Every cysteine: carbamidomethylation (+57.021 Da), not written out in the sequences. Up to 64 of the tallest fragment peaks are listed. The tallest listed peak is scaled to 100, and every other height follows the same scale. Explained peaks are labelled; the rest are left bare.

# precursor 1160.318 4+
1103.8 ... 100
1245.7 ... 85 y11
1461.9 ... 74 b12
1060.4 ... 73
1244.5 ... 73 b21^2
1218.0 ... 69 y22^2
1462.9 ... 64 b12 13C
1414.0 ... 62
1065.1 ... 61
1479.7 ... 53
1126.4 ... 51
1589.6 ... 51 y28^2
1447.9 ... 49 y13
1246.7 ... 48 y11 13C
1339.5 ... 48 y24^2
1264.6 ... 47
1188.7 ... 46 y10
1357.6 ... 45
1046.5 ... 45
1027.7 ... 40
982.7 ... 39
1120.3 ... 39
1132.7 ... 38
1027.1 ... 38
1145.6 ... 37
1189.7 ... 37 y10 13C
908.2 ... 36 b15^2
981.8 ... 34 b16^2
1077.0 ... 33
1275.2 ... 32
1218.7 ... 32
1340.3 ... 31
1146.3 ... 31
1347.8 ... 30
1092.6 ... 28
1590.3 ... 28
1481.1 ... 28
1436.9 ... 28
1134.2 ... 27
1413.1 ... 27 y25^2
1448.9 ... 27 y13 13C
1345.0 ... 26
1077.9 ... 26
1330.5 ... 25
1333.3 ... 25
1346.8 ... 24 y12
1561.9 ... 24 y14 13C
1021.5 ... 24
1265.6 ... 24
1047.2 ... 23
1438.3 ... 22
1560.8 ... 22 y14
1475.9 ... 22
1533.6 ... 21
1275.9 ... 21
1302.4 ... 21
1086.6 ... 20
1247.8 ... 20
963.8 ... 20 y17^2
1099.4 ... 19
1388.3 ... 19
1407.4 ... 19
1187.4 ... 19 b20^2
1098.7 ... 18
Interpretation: AKELKEEHGYFEPQQFENPANPEVHELTTGPELLQQFEGK
Chance of being right: 90%
Mods: none; Neutral mass: 4637.243 Da

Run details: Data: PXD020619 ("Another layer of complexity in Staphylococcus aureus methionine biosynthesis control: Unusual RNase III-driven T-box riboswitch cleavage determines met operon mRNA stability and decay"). Source species: Staphylococcus aureus subsp. aureus str. Newman. Recorded for this sample: strain: Newman; material: cells; medium: chemically defined medium without methionine; treatment: methionine addition after methionine deprivation; dose: 10 mM methionine; time: 240 min after methionine addition; method: Orbitrap Elite, label-free. The proteins were cleaved with trypsin. How were the ions fragmented? By CID. Expect fragment mass errors of up to 0.5 m/z.